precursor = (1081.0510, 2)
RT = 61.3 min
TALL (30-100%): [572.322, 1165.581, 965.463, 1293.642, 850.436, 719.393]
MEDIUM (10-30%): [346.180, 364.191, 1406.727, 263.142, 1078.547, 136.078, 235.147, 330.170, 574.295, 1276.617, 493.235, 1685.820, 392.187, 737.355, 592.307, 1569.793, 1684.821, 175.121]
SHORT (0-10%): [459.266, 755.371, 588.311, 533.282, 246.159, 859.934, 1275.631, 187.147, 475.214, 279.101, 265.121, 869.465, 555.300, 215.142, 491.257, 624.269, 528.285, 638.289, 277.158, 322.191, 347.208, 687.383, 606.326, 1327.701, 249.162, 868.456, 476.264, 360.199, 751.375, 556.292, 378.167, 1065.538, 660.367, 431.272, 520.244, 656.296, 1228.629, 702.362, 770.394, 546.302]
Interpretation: VYTIDYLQSIDMFPQTAR, probability 99%
Modifications: none | Formula: C98H149N23O30S | Intensity explained: 86% | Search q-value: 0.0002 | From protein: 23S rRNA (Uracil(1939)-C(5))-methyltransferase RlmD (rlmD, A0AAW9K162) | Position in protein: 431-448 | Neutral mass: 2160.087 Da | Order not fixed by the main ion series: V1-Y2, P14-Q15
Peak assignments:
imm. Y: 136.078
y1+: 175.121
internal TI-CO: 187.147
internal TI: 215.142
a2+: 235.147
y2+: 246.159
internal YL-CO: 249.162
b2+: 263.142
internal YT: 265.121
internal YL: 277.158
internal DY: 279.101
internal TID: 330.170
b3-H2O+: 346.180
y3+: 347.208
b3+: 364.191
internal IDY: 392.187
b4-H2O+: 459.266
internal YTID: 493.235
internal DYLQ: 520.244
y5-NH3+: 555.300
y5+: 572.322
b5-H2O+: 574.295
b5+: 592.307
y6-NH3+: 702.362
y6+: 719.393
b6-H2O+: 737.355
b6+: 755.371
y7+: 850.436
b7+: 868.456
y8+: 965.463
b9-H2O+: 1065.538
y9+: 1078.547
y10+: 1165.581
y11-H2O+: 1275.631
y11-NH3+: 1276.617
y11+: 1293.642
y12+: 1406.727
y13+: 1569.793
y14+: 1684.821
y14+ isotope: 1685.820

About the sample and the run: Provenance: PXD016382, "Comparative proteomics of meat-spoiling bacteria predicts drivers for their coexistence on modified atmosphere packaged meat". Recorded for this sample: material: bacterial cells; medium: meat simulation medium; time: exponential growth phase. The proteins were cleaved with trypsin. Fragmentation by HCD; spectra measured on Q Exactive HF-X.